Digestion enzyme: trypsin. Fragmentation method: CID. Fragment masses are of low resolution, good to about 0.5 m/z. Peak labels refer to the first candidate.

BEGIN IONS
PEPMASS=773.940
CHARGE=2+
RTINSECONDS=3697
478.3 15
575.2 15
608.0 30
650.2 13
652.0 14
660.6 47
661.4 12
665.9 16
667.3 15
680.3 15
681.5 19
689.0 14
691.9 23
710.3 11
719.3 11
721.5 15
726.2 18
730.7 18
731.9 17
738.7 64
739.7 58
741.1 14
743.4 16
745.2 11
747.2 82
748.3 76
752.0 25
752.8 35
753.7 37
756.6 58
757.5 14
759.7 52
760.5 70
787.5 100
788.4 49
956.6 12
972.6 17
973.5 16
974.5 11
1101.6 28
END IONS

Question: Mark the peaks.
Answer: y4 = 478.3, y7 +PVL = 787.5, y8 +K(+57.02) = 972.6, y9 +E = 1101.6, y10²⁺ +L = 608.0, y11²⁺ +F = 681.5, y12²⁺ +N = 738.7, b5 = 575.2, b6 +K(+57.02) = 760.5, b8 +PV = 956.6, b6-NH3 = 743.4, y7+i = 788.4

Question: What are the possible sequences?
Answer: ANFLEK(+57.02)PVLGFVR
Confidence: strong, 90%
Could also be: none found

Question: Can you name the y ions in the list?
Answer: y4, y7, y8, y9, y10, y11 and y12.